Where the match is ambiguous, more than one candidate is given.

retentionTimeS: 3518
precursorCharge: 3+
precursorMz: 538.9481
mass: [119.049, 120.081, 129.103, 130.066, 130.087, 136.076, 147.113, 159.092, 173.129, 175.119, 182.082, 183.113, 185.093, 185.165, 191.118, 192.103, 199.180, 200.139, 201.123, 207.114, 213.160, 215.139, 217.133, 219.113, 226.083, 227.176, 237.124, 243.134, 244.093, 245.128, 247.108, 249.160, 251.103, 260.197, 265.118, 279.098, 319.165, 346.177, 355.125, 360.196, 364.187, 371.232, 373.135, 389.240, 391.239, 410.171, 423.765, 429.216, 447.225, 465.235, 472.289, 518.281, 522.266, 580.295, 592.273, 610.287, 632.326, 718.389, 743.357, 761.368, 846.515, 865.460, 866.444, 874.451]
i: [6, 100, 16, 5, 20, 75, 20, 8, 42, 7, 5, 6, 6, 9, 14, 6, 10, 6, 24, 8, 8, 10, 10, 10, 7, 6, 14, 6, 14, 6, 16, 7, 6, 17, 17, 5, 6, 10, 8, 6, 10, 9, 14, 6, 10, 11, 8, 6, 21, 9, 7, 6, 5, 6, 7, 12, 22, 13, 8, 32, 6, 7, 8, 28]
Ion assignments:
  147.113 y1 +K
  260.197 y2 +L
  389.240 y3 +E
  518.281 y4 +E
  632.326 y5 +N
  761.368 y6 +E
  874.451 y7 +L
  201.123 b2 +TV
  364.187 b3 +Y
  465.235 b4 +T
  129.103 y1-18
  130.087 y1-17
  371.232 y3-18
  743.357 y6-18
  429.216 y7-17^2+
  183.113 b2-18
  346.177 b3-18
  447.225 b4-18
  610.287 b5-18
  173.129 a2
  199.180 IL-28 internal
  215.139 LE-28 internal
  226.083 EN-18 internal
  227.176 IL internal
  237.124 YT-28 internal
  243.134 LE internal
  244.093 EN internal
  247.108 YT-18 internal
  265.118 YT internal
  355.125 ENE-18 internal
  373.135 ENE internal
  136.076 immonium Y
Assignment: TVYTYILENEELK, almost certain, 99%
Molecular formula: C74H115N15O25; Theoretical neutral mass: 1613.8189 Da; Explained intensity: 61%; Bonds covered: 10 of 12; Neutral mass: 1613.822 Da; Termini: one end was not made by the enzyme

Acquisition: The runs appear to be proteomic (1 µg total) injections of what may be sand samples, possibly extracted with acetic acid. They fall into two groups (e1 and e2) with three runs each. Digested with trypsin. Fragmentation mode: HCD.